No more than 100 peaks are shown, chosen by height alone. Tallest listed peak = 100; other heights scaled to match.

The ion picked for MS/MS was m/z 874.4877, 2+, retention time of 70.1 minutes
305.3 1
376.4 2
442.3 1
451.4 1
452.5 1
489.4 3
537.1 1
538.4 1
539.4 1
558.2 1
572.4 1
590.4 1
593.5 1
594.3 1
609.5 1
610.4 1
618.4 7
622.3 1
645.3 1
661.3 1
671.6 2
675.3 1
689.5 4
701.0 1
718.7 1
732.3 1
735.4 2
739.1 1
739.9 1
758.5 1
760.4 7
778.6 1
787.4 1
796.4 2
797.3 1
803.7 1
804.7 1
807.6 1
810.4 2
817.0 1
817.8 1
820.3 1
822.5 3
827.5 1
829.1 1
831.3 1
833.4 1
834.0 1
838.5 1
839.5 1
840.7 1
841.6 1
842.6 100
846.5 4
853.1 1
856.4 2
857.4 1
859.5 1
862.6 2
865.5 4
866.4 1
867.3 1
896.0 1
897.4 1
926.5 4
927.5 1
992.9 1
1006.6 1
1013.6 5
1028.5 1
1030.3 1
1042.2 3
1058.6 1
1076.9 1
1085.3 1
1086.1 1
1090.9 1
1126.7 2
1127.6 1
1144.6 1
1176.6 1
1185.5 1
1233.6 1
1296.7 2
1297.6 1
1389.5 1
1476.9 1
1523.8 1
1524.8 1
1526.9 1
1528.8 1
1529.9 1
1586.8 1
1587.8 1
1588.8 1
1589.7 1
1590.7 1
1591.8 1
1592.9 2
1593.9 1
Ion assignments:
ion	m/z
y10	926.5
y11 +S	1013.6
b4	735.4
b5 +S	822.5
prec-H2O++	865.5
y10 iso1	927.5
Leading candidate: (+304.21)-M(+15.99)GLLSPSGIGGVSPR
Confidence: high
Alternatives: -
Molecular formula: C69[13C]7H131N19[15N]2O23S; Calculated monoisotopic mass: 1746.9623 Da; Matched intensity: 9%; Backbone bonds with an ion: 2 of 14; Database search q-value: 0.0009; From protein: Protein Smaug homolog 2 (SAMD4B, Q5PRF9); Residues whose order the peaks leave open: M1-L4, P6-R15

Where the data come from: Origin (species): Homo sapiens. Recorded for this sample: material: cultured cells; health: pancreatic ductal adenocarcinoma (KRAS mutant); extract: total peptides (global proteome); multiplexed conditions: SCH772984 1 uM vs vehicle (DMSO), 1 h and 24 h; fraction: 15. The enzyme used for digestion was trypsin. Spectra were recorded on Orbitrap Fusion Lumos using CID fragmentation. The fragment scans are low resolution (about ±0.5 m/z).